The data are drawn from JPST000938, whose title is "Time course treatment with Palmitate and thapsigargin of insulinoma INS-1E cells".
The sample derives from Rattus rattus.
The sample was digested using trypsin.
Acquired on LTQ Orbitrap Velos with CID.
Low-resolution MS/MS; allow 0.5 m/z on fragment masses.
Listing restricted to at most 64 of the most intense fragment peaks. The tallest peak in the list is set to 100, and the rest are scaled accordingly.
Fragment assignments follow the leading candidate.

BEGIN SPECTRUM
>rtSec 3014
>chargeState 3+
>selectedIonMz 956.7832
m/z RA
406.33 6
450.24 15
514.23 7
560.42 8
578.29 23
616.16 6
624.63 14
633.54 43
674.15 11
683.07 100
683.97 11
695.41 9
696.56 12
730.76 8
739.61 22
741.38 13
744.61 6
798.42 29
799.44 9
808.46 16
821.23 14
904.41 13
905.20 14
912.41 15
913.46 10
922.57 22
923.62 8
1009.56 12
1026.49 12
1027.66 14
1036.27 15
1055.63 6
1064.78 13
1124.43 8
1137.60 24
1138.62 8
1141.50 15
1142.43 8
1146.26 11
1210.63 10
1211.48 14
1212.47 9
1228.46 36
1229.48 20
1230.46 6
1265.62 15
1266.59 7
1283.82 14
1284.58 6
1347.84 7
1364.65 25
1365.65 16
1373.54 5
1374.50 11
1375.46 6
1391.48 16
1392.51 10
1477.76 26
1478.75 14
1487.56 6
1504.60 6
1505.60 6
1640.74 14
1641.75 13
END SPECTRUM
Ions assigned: 450.24 is y3 | 578.29 is y4 | 741.38 is y5 | 798.42 is y6 | 912.41 is y7 | 1026.49 is y8 | 1141.50 is y9 | 1228.46 is y10 | 1391.48 is y11 | 696.56 is y11(2+) | 1504.60 is y12 | 406.33 is b1 | 695.41 is b4 | 808.46 is b5 | 1009.56 is b7 | 1137.60 is b8 | 1265.62 is b9 | 633.54 is b9(2+) | 1364.65 is b10 | 683.07 is b10(2+) | 1477.76 is b11 | 739.61 is b11(2+) | 1640.74 is b12 | 821.23 is b12(2+) | 1036.27 is b16(2+) | 1064.78 is b17(2+) | 1146.26 is b18(2+) | 1283.82 is b20(2+) | 1124.43 is y9-17 | 1211.48 is y10-17 | 1373.54 is y11-18 | 1487.56 is y12-17 | 904.41 is b6-18 | 1055.63 is b17-18(2+) | 799.44 is y6 M+1 | 913.46 is y7 M+1 | 1138.62 is b8 M+1 | 1142.43 is y9 M+1 | 1212.47 is y10-17 M+1 | 1229.48 is y10 M+1 | 1266.59 is b9 M+1 | 1365.65 is b10 M+1 | 1392.51 is y11 M+1 | 1478.75 is b11 M+1 | 1505.60 is y12 M+1 | 1641.75 is b12 M+1
Proposed peptides: {"(itraq8)-TSSDLNSQQVLYSDNNGYQM(ox)QR": 0.99}
Modifications: an iTRAQ 8-plex tag on the N-terminus and oxidation on M20; Elemental formula: C111[13C]7H186N35[15N]O45S; Calculated monoisotopic mass: 2867.3299 Da; Mass error: -0.7 ppm; Matched intensity: 81%; Measured neutral mass: 2867.328 Da